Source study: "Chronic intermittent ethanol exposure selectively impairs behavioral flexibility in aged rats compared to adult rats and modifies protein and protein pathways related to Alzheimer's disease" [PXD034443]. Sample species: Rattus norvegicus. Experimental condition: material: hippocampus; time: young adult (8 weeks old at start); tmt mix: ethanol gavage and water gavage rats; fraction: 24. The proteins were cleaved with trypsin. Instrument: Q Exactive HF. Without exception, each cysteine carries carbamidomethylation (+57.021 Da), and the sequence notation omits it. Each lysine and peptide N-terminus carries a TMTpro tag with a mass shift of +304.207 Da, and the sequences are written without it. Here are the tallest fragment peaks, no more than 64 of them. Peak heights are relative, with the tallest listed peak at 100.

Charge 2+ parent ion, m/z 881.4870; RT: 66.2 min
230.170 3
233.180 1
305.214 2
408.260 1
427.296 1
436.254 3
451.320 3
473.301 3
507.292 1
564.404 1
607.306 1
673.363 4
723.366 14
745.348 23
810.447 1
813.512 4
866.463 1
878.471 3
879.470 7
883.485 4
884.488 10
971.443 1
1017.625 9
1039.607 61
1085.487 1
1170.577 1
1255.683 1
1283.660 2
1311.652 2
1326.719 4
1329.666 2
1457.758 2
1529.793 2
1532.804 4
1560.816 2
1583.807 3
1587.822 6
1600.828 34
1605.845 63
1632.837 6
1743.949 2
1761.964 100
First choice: MATDPENIIK and a sodium ion in place of a proton (+21.982 Da), position not fixed by the fragments
Confidence: 90%
Taxon: Rattus norvegicus
Ions assigned: intact tag (305.214), a1+ (408.260), b1+ (436.254), y1+ (451.320), b2+ (507.292), y2+ (564.404), b4+ (723.366), b6+ (971.443), y6+ (1039.607), b7+ (1085.487), y8+ (1255.683), a9+ (1283.660), b9+ (1311.652), y9+ (1326.719), parent+ (1761.964)